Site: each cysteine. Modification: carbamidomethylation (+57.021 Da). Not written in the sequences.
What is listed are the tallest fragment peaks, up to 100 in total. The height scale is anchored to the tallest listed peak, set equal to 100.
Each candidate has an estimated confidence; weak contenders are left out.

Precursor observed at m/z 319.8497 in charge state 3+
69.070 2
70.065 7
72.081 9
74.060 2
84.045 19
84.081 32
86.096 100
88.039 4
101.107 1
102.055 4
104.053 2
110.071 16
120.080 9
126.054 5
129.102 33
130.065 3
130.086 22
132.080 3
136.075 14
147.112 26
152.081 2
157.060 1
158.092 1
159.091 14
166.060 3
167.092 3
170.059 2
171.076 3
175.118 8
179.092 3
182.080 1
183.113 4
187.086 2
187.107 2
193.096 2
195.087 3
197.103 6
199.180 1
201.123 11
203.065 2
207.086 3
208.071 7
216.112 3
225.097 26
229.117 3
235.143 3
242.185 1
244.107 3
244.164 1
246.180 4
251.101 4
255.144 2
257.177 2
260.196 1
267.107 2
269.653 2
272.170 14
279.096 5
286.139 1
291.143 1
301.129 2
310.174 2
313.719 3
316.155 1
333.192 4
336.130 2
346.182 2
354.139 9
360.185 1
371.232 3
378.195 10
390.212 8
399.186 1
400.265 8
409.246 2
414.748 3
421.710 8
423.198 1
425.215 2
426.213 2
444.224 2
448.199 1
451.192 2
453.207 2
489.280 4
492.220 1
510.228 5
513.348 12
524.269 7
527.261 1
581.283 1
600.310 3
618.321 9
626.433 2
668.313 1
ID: ESDILKPR
Match confidence: confident
Modifications: none
Formula: C41H72N12O14
Bonds covered: 7 of 7
Protein match: non-specific serine/threonine protein kinase (MEDL_43254, A0A8S3TAA1)
Species: Mytilus edulis
Measured neutral mass: 956.527 Da
Order taken from the database: none
Marked peaks: {"P immonium": 70.065, "E-H2O immonium": 84.045, "K-NH3 immonium": 84.081, "L/I immonium": 86.096, "D immonium": 88.039, "K immonium": 101.107, "a1": 102.055, "y1-NH3": 158.092, "y1": 175.118, "y2-NH3": 255.144, "y4²⁺": 257.177, "y2": 272.170, "y5²⁺": 313.719, "y6²⁺": 371.232, "y3": 400.265, "y7²⁺": 414.748, "y4": 513.348, "y5": 626.433}

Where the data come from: Sample from Mytilus edulis. Sample details: material: digestive gland mitochondria; extract: phosphoprotein enrichment; treatment: hypoxia-reoxygenation (10 min anoxia, 15 min reoxygenation). enzyme=trypsin. Instrument | Q Exactive.